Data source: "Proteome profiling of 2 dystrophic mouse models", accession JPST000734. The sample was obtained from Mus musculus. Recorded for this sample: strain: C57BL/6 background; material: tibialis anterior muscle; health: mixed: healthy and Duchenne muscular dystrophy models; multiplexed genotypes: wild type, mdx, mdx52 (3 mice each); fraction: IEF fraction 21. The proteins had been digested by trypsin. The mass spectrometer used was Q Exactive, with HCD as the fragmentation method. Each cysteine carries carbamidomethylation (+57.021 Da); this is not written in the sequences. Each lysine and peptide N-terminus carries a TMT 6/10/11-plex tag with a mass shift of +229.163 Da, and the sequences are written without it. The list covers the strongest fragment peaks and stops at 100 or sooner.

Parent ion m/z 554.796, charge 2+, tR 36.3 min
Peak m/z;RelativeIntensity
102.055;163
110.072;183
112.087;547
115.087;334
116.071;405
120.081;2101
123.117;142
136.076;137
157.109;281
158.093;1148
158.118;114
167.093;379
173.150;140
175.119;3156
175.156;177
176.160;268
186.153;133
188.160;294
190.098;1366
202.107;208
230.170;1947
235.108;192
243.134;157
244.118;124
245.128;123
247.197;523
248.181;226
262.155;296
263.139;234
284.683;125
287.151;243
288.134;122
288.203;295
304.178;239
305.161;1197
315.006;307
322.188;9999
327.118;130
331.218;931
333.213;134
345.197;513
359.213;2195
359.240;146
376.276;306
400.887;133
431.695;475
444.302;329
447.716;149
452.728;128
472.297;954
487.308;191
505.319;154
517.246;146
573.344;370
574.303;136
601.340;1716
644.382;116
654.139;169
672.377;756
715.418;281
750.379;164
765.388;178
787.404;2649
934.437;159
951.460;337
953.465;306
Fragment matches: y1 +R (175.119) | y2 +F (322.188) | y6 (750.379) | b1 +E (359.213) | b2 +L (472.297) | b3 +E (601.340) | b4 +A (672.377) | b5 +D (787.404) | y1-H2O (157.109) | y1-NH3 (158.093) | y2-H2O (304.178) | y2-NH3 (305.161) | a1 (331.218) | a2 (444.302) | a3 (573.344) | a4 (644.382) | int. LE (243.134) | imm(E) (102.055) | imm(R-NH3) (112.087) | imm(F) (120.081) | tag ion (230.170)
Peptide candidates:
* ELEADFR (very high)
Modified residues: only the fixed ones | Formula: C46[13C]4H78N11[15N]O16 | Theoretical neutral mass: 1107.5763 Da | Cleavages seen: 6 of 6 | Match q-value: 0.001 | Protein: Conserved oligomeric Golgi complex subunit 4 (Cog4, Q8R1U1) | Taxon: Mus musculus